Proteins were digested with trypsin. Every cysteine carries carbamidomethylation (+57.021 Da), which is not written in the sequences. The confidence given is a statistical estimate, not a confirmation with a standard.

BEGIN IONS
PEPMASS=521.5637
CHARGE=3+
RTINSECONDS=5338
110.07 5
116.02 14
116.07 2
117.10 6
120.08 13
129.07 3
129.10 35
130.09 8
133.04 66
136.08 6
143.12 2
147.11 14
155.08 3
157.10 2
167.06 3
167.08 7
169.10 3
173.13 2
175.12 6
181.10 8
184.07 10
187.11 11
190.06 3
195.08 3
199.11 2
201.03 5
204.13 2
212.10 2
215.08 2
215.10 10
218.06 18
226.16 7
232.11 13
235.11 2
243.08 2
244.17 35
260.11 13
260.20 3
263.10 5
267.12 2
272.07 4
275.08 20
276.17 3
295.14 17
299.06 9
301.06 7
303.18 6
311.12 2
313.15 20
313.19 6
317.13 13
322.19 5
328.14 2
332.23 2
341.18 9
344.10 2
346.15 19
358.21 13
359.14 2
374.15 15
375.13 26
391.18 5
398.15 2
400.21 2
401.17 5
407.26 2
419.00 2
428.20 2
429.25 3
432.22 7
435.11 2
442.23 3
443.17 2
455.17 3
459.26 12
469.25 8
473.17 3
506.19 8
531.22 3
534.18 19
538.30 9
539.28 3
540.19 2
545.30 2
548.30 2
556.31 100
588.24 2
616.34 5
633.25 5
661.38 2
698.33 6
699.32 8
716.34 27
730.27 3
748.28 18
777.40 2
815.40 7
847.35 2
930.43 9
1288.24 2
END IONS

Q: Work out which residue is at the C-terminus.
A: K (lysine).

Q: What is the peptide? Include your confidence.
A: GCGVCVDVCPTNPK 99%

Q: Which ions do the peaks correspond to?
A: y1-H2O (129.10), y1-NH3 (130.09), Imm-C(cam) (133.04), y1 (147.11), int. GV (157.10), int. PT-H2O (181.10), int. VD-CO (187.11), a2 (190.06), int. PT (199.11), int. NP (212.10), int. VD (215.10), b2 (218.06), y2-H2O (226.16), int. VC-CO (232.11), y2 (244.17), int. VC (260.11), b3 (275.08), int. PTN-H2O (295.14), int. PTN (313.15), int. CGV (317.13), y3-NH3 (341.18), a4 (346.15), y3 (358.21), int. CPT (359.14), b4 (374.15), int. CVD (375.13), y4-NH3 (442.23), y4 (459.26), a5 (506.19), b5 (534.18), y5-H2O (538.30), y5-NH3 (539.28), y5 (556.31), b6 (633.25), y6-H2O (698.33), y6-NH3 (699.32), y6 (716.34), b7-H2O (730.27), b7 (748.28), y7 (815.40), b8 (847.35), y8 (930.43)

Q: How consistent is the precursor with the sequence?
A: From the calculated m/z, 521.5635, an error of +0.4 ppm follows.